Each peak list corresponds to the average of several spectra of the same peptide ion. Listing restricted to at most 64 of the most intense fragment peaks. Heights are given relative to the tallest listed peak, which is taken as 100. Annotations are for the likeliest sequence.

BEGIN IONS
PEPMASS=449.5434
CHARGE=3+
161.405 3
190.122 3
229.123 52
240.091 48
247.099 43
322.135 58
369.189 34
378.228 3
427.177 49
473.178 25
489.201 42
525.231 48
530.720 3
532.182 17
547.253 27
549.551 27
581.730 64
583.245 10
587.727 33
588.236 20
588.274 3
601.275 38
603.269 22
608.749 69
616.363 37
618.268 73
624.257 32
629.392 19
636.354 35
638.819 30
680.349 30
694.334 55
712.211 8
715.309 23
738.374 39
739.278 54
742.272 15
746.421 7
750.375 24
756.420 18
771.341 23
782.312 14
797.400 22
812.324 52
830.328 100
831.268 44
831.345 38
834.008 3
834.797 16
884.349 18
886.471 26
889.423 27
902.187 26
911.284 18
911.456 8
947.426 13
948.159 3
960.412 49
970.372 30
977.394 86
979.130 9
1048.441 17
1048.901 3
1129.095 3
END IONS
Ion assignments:
y5	601.275
y6	715.309
y7	830.328
y8	977.394
y8^2	489.201
y9	1048.441
y10^2	581.730
y5-H2O	583.245
y7-H2O	812.324
y11-NH3^2	608.749
y7 isotope	831.345
Rank 1: IANAFDNHMDAK [firm]
Modified residues: none
Chemical formula: C57H87N17O19S
Calculated monoisotopic mass: 1345.6085 Da

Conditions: This one is from Zea mays. The data were collected using CID fragmentation.